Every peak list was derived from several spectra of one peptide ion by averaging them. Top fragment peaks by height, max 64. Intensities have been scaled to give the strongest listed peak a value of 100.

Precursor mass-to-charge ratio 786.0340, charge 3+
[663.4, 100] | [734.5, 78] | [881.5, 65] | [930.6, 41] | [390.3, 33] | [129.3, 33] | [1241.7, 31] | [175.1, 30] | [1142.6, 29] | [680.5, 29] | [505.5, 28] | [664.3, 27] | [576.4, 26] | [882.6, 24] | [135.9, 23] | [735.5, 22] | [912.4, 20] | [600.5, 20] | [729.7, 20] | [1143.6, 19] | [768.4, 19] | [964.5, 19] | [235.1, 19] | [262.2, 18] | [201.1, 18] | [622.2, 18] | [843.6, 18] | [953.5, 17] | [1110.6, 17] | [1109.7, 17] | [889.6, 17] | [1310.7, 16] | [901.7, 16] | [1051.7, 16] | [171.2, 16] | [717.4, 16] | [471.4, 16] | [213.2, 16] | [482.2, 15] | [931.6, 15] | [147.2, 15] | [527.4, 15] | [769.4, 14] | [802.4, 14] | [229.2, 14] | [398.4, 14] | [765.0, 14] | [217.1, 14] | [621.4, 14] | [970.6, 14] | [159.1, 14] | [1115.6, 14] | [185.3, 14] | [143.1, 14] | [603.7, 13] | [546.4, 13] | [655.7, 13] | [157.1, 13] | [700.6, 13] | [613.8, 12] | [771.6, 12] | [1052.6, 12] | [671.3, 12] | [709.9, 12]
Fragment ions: y6 (663.4) | y7 (734.5) | y8 (881.5) | b9 (930.6) | y3 (390.3) | b2 (129.3) | b12 (1241.7) | y1 (175.1) | b11 (1142.6) | b7 (680.5) | y4 or b10-18^2 (505.5) | y6 iso1 (664.3) | y5 (576.4) | y8 iso1 (882.6) | y7 iso1 (735.5) | b11 iso1 (1143.6) | b8 (843.6) | b13-18 (1310.7) | y7-17 (717.4) | b9 iso1 (931.6) | b12^2 (621.4) | y10 (1115.6)
First choice: GAITSIHYSPDVSM[Oxidation]FASADTNR
Confidence in the match: secure, 99%
Other possibilities: none
Theoretical neutral mass: 2355.0801 Da
Intensity explained: 52%
Bond coverage: 12 of 21
Order taken from the database: G1-A2, I3-H7, P10-D11, S13-M14, A18-D19, T20-N21

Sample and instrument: The sample comes from Zea mays. How were the ions fragmented? By HCD. The fragment scans are low resolution (about ±0.5 m/z).